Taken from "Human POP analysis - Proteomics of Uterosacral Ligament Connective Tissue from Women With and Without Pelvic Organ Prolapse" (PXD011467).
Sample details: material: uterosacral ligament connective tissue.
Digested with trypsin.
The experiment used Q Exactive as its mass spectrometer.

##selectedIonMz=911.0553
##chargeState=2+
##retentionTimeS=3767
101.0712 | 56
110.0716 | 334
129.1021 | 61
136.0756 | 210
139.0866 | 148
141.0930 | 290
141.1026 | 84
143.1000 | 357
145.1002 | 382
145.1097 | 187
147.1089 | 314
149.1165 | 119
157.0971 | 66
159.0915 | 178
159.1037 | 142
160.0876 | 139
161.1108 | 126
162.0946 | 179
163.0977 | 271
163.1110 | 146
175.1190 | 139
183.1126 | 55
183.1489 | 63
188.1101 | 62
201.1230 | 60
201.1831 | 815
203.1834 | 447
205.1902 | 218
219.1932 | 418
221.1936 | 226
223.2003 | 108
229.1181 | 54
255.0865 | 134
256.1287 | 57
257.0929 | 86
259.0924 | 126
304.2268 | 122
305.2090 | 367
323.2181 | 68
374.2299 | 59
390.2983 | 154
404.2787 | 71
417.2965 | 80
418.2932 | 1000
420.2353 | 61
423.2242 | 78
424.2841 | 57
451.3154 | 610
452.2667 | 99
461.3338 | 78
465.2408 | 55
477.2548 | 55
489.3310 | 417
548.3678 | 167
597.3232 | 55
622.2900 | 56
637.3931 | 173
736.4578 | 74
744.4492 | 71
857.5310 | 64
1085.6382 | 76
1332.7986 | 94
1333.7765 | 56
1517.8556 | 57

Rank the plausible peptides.
1) (itraq8)-LAPGTIVEVWK(itraq8) - confident, 99%

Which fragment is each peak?
m/z 159.0915: imm W
m/z 256.1287: internal PGT
m/z 305.2090: intact tag
m/z 390.2983: a1
m/z 418.2932: b1
m/z 451.3154: y1
m/z 461.3338: a2
m/z 489.3310: b2
m/z 597.3232: internal PGTIVE
m/z 637.3931: y2
m/z 736.4578: y3
m/z 744.4492: b5
m/z 857.5310: b6
m/z 1085.6382: b8